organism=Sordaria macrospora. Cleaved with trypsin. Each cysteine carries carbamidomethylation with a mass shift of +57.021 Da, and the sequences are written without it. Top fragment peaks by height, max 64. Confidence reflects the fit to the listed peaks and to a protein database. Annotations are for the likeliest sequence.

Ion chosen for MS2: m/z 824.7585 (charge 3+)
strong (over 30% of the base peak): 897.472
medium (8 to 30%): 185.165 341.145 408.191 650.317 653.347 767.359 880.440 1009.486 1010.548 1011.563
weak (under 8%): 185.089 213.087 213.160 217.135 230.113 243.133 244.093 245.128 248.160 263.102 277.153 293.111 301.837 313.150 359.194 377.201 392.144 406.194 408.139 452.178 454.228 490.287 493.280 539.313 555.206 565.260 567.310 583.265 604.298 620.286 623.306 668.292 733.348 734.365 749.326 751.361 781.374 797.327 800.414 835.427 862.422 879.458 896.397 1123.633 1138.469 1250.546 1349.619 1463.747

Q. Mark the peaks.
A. y2 +TK at 248.160; y3 +E at 377.201; y4 +L at 490.287; y5 +Y at 653.347; y6 +F at 800.414; y7 +P at 897.472; y8 +L at 1010.548; y9 +L at 1123.633; b2 +VI at 213.160; b5 +FDE at 604.298; b6 +Y at 767.359; b7 +I at 880.440; b8 +E at 1009.486; b11 +PDQ at 1349.619; y3-H2O at 359.194; y7-H2O at 879.458; b7-H2O at 862.422; a2 at 185.165; internal-PD-CO at 185.089; internal-PD at 213.087; internal-PF-CO at 217.135; internal-IE at 243.133; internal-DQ at 244.093; internal-PF at 245.128; internal-FD at 263.102; internal-YI at 277.153; internal-EY at 293.111; internal-PDQ at 341.145; internal-FDE at 392.144; internal-EYI at 406.194; internal-DEY at 408.139; internal-PFY at 408.191; internal-PDQL at 454.228; internal-FDEY at 555.206; internal-PDQLL at 567.310; internal-PFYLE at 650.317; internal-PFYLET at 751.361

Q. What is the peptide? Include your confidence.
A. VIFDEYIEPDQLLPFYLETK [99%]

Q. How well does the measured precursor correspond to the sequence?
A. By calculation the m/z is 824.7577, which means an error of +1.0 ppm.

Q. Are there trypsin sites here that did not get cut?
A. None present.

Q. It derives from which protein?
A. RNA helicase (SMACR_07645, A0A8S8ZWU4), residues 290 to 309.

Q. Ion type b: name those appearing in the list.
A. b2, b5, b6, b7, b8 and b11.